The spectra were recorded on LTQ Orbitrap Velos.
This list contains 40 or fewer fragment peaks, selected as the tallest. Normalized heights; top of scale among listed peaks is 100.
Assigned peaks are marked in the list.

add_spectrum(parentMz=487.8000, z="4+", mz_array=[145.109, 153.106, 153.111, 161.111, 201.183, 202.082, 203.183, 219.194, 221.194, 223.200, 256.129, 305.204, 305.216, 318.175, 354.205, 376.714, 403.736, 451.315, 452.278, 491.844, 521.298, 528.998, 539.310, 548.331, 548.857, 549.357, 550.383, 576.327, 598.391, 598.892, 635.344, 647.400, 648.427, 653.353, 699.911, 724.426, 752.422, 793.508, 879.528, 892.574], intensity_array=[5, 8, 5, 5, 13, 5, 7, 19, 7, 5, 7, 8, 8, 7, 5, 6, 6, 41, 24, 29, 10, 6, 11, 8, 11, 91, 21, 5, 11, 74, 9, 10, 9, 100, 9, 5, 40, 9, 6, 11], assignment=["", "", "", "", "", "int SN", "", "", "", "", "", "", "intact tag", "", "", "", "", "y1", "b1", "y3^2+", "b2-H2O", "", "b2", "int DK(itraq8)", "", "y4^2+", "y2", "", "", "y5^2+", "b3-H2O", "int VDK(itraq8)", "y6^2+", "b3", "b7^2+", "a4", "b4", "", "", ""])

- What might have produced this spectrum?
  (itraq8)-FSNVVDK(itraq8)VK(itraq8) (99%)

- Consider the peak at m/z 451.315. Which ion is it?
  You are looking at y1 at m/z 451.315, which corresponds to the last residue (K), charge 1+.

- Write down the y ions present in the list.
  y1, y2, y3, y4, y5 and y6.